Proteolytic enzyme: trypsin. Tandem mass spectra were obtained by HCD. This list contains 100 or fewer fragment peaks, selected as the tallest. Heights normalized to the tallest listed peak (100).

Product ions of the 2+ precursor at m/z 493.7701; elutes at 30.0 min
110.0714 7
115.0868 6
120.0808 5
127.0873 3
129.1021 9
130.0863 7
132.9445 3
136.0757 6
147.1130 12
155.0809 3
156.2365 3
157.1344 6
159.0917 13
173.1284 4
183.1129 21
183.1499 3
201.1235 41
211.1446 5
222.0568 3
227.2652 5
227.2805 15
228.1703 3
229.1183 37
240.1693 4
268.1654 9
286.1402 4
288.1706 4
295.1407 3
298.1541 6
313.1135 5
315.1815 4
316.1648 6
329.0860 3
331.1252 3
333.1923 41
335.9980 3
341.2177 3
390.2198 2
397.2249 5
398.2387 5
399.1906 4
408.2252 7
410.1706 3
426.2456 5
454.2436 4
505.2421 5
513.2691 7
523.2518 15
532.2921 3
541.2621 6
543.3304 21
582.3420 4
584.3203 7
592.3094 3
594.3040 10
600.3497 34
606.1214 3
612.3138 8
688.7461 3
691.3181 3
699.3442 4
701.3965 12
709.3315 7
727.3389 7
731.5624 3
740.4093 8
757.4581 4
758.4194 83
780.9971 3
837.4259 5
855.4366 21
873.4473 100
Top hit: IDGTGPLWK (0.99)
Mods: none
Molecular formula: C46H71N11O13
Share of listed intensity explained: 70%
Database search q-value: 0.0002
Measured neutral mass: 985.526 Da
Termini: one end was not made by the enzyme
Fragment annotation: 873.4473 -> y8 | 758.4194 -> y7 | 333.1923 -> y2 | 201.1235 -> a2 | 229.1183 -> b2 | 600.3497 -> y5 | 855.4366 -> y8-H2O | 543.3304 -> y4 | 523.2518 -> b6-H2O | 159.0917 -> W immonium | 701.3965 -> y6 | 147.1130 -> y1 | 129.1021 -> y1-H2O | 268.1654 -> internal GPL | 740.4093 -> y7-H2O | 130.0863 -> y1-NH3 | 513.2691 -> a6 | 316.1648 -> y2-NH3 | 541.2621 -> b6 | 397.2249 -> internal PLW | 211.1446 -> internal PL | 454.2436 -> internal GPLW | 315.1815 -> y2-H2O | 286.1402 -> b3 | 155.0809 -> internal GP | 127.0873 -> internal GP-CO | 183.1499 -> internal PL-CO | 331.1252 -> internal DGTG